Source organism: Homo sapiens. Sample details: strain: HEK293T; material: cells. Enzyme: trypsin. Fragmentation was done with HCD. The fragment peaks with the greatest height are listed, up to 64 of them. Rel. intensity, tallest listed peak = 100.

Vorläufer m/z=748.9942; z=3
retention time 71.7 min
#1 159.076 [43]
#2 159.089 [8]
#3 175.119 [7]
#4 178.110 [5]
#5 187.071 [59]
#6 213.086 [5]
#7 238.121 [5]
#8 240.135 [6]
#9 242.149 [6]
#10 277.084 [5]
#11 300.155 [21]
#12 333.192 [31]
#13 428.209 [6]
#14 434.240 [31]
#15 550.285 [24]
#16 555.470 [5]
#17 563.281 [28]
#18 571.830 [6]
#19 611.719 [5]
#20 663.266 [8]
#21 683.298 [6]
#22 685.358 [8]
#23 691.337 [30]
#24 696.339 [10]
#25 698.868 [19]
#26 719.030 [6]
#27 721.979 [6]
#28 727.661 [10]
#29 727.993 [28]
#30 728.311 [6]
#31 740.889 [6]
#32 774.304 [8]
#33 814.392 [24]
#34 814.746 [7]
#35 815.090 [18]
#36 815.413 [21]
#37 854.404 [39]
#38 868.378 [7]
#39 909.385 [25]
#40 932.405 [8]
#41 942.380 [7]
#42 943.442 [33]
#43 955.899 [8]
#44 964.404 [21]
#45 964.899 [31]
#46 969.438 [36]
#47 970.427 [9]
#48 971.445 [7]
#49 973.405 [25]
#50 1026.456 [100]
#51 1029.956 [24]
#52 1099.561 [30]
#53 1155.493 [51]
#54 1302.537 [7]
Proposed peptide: DALQKEEEM(ox)EGDYQETWK
Confidence: very strong
Lower-ranked matches: none close
Modifications: oxidation on M9; Theoretical neutral mass: 2243.9529 Da; Backbone bonds with an ion: 14 of 17; From protein: Elongin-A (ELOA, Q14241); Location: 100-117; Organism: Homo sapiens
Assignments:
m/z 333.19: y2
m/z 434.24: y3
m/z 563.28: y4
m/z 691.34: y5
m/z 854.40: y6
m/z 969.44: y7
m/z 1026.46: y8
m/z 1155.49: y9
m/z 1302.54: y10
m/z 909.39: y14^2+
m/z 973.41: y15^2+
m/z 1029.96: y16^2+
m/z 187.07: b2
m/z 300.16: b3
m/z 428.21: b4
m/z 685.36: b6
m/z 814.39: b7
m/z 943.44: b8
m/z 964.40: y15-H2O^2+
m/z 964.90: y15-NH3^2+
m/z 159.08: a2
m/z 727.66: parent-CH4SO^3+
m/z 242.15: internal LQ
m/z 277.08: internal EM(ox)
m/z 159.09: W immonium